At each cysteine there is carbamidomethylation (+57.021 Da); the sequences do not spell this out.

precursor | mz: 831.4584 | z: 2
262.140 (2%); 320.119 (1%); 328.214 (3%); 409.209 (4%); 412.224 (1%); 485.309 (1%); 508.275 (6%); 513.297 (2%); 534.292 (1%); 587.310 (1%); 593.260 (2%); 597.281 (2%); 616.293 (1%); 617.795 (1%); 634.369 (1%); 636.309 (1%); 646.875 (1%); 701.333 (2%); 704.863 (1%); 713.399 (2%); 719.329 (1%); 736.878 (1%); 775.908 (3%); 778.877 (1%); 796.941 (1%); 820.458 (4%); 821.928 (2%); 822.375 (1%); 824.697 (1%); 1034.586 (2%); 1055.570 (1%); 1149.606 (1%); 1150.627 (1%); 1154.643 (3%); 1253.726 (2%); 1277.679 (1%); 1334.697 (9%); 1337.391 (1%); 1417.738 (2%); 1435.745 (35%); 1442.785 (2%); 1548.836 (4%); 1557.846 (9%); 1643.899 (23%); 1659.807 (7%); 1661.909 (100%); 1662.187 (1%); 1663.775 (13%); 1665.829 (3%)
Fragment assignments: 262.140 = y2 | 409.209 = y3 | 485.309 = a6 | 508.275 = y4 | 513.297 = b6 | 820.458 = y7 | 1034.586 = y8 | 1055.570 = b10 | 1149.606 = y9 | 1154.643 = b11 | 1253.726 = b12 | 1277.679 = y11 | 1334.697 = y12 | 1417.738 = y13-H2O | 1435.745 = y13 | 1548.836 = y14 | 1661.909 = precursor
Possible identities:
1. ILTGGADK(hib)NVVVFDK (prob. 0.90)
Formula: C75H124N18O24
Calculated mass: 1660.9036 Da
Precursor error: -0.8 ppm
Share of listed intensity explained: 66%
Bonds covered: 11 of 14
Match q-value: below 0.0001
Source protein: Pre-mRNA-processing factor 19 (Prpf19, Q99KP6)
Order taken from the database: G5-A6, N9-V10, D14-K15

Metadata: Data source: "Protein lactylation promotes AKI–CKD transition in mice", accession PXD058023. Sampled organism(s): Mus musculus. Recorded for this sample: material: kidney. Proteins were subjected to digestion with trypsin. MS instrument: timsTOF Pro. The peak lists were processed by MaxQuant, which moves fragments of known charge to their 1+ m/z.